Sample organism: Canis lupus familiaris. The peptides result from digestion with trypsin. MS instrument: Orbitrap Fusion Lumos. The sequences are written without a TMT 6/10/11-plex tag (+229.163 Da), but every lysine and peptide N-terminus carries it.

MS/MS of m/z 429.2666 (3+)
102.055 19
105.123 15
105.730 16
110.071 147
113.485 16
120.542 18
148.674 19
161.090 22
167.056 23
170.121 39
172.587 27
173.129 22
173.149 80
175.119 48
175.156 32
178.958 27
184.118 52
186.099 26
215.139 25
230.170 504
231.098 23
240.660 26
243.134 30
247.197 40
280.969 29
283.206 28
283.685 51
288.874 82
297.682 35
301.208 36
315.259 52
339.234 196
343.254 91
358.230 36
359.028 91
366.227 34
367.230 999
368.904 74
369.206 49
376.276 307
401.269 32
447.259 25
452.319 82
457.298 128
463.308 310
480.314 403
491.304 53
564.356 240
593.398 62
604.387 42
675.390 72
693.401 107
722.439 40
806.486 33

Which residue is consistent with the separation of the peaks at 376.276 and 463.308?
The gap is 87.032, which matches serine (S), residue mass 87.032.

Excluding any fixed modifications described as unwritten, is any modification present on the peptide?
None.

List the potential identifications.
HILETSK (0.99)

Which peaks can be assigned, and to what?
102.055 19 imm(E)
105.123 15 ?
105.730 16 ?
110.071 147 imm(H)
113.485 16 ?
120.542 18 ?
148.674 19 ?
161.090 22 ?
167.056 23 ?
170.121 39 ?
172.587 27 ?
173.129 22 ?
173.149 80 ?
175.119 48 ?
175.156 32 ?
178.958 27 ?
184.118 52 b1^2
186.099 26 ?
215.139 25 internal LE-CO
230.170 504 intact tag
231.098 23 internal ET
240.660 26 b2^2
243.134 30 internal LE
247.197 40 ?
280.969 29 ?
283.206 28 ?
283.685 51 ?
288.874 82 ?
297.682 35 ?
301.208 36 ?
315.259 52 ?
339.234 196 a1
343.254 91 ?
358.230 36 ?
359.028 91 ?
366.227 34 ?
367.230 999 b1
368.904 74 ?
369.206 49 ?
376.276 307 y1
401.269 32 ?
447.259 25 ?
452.319 82 a2
457.298 128 ?
463.308 310 y2
480.314 403 b2
491.304 53 ?
564.356 240 y3
593.398 62 b3
604.387 42 ?
675.390 72 y4-H2O
693.401 107 y4
722.439 40 b4
806.486 33 y5

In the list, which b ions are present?
b1, b2, b3 and b4.

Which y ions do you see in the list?
y1, y2, y3, y4 and y5.

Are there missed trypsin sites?
No missed cleavages.